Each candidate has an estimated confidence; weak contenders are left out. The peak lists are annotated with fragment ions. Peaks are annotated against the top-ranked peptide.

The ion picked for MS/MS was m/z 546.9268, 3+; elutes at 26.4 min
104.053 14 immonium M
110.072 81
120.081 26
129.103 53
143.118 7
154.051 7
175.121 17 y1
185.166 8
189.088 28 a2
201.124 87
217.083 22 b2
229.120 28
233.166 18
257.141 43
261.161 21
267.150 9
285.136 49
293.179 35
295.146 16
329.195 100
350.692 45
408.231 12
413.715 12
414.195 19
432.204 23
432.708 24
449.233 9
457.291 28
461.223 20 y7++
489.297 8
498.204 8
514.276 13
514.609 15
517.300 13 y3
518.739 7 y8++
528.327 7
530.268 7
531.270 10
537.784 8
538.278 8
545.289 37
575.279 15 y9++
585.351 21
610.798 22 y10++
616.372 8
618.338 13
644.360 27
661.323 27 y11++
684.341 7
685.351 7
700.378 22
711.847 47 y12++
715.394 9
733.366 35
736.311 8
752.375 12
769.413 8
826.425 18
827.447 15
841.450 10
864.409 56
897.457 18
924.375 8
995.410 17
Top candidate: SETTALDTMGDWRR - 0.99
Precursor error: +7.2 ppm | Bonds covered: 8 of 13 | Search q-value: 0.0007 | Order taken from the database: S1-E2, T8-D11, W12-R13

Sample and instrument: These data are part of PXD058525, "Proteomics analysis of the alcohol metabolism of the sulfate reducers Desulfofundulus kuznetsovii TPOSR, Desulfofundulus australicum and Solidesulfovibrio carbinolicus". For digestion, trypsin was used. Measured on Orbitrap Exploris 480 (HCD).